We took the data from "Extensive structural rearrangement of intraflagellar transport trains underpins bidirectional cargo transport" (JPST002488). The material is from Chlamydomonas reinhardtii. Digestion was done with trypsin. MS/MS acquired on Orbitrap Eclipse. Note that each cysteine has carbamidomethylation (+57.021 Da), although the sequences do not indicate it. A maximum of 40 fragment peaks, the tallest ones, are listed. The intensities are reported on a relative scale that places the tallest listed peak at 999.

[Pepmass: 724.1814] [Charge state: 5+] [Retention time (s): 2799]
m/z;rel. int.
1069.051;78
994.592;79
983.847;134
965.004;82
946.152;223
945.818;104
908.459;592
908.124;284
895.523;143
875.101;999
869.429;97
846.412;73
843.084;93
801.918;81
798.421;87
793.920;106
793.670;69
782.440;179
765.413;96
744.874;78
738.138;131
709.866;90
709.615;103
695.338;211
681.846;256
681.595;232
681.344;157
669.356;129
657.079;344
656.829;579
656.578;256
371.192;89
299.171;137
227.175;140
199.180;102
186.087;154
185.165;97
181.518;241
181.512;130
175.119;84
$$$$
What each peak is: 875.101 (y23³⁺); 908.459 (y16²⁺); 908.124 (y24³⁺); 946.152 (y25³⁺+i); 695.338 (y12²⁺); 782.440 (b7); 186.087 (b2); 895.523 (b8); 227.175 (int(LL)); 299.171 (b3); 669.356 (b6); 945.818 (y25³⁺); 199.180 (int(LL-CO)); 765.413 (b7-NH3); 371.192 (int(LEQ)); 175.119 (y1); 965.004 (y17²⁺); 994.592 (b9); 744.874 (y13²⁺); 1069.051 (y19²⁺)
Hits:
1) ANLEQLLIVPTCQHAIVDLVNTGERVEGEKDR	probable, 90%
Intensity explained: 54%
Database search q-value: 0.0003
Protein match: Methylmalonic aciduria and homocystinuria type D protein (CHLRE_03g189200v5, A0A2K3DY98)
Position in protein: 35-66
Stretches of unproven order: A1-N2, E4-L6, P10-Q13, H14-A15, V17-L19, N21-D31